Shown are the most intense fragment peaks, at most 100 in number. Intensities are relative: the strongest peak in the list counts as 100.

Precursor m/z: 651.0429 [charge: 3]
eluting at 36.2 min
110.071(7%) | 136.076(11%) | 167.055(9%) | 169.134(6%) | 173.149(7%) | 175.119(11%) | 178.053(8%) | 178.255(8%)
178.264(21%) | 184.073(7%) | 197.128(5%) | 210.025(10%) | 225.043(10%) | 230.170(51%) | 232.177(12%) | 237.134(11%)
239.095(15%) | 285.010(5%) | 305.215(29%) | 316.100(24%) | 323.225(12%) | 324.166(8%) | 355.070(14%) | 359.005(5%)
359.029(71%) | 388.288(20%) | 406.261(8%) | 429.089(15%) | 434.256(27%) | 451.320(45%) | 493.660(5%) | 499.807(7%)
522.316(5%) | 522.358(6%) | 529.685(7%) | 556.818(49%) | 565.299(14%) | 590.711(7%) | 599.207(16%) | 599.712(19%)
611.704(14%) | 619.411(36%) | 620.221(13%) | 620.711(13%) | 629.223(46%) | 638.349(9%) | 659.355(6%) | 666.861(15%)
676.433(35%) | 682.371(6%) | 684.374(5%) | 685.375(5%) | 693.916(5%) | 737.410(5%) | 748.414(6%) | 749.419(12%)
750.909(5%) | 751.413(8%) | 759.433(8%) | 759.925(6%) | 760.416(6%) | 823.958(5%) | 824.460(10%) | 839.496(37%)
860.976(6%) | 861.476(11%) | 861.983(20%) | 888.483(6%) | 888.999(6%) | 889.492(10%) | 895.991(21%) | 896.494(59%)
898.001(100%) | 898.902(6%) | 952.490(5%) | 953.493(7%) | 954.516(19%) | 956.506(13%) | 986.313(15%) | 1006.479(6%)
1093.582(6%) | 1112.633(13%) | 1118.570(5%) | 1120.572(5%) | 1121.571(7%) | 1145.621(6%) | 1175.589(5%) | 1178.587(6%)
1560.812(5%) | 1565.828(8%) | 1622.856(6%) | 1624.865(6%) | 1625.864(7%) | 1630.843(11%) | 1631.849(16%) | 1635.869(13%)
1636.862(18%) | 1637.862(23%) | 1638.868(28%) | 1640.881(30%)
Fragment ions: 451.320 = y1 +K(tmtpro), 522.358 = y2 +A, 619.411 = y3 +P, 676.433 = y4 +G, 839.496 = y5 +Y, 954.516 = y6 +D, 693.916 = y7^2 +K(tmtpro), 759.433 = y8^2 +M, 434.256 = b1 +(tmtpro)-E, 565.299 = b2 +M, 1112.633 = b4 +K(tmtpro)D, 556.818 = b4^2, 638.349 = b5^2 +Y, 666.861 = b6^2 +G, 750.909 = b8^2 +PA, 406.261 = a1, 136.076 = imm(Y), 305.215 = cleaved tag, 751.413 = b8^2 13C
Possible identities:
* (tmtpro)-EMK(tmtpro)DYGPAK(tmtpro): near certain
PTMs: a TMTpro tag on the N-terminus, a TMTpro tag on K3 and a TMTpro tag on K9; Molecular formula: C69[13C]21H146N14[15N]6O24S; Calculated mass: 1950.1066 Da; Mass error: +0.1 ppm; Intensity explained: 26%; Bond coverage: 8 of 8; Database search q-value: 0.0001; From protein: High mobility group protein B3 (Hmgb3, O54879); Location: 74-82; Species: Mus musculus; Neutral mass: 1950.107 Da; Order not fixed by the main ion series: none

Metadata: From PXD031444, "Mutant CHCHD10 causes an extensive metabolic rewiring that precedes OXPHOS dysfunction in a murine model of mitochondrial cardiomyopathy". Sample source (organism): Mus musculus. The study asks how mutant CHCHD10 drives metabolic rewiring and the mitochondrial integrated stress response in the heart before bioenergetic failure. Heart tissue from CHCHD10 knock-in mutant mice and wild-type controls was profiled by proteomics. Experimental condition: material: heart. Proteins were subjected to digestion with trypsin. Instrument used: Orbitrap Fusion Lumos. Fragmentation used: HCD.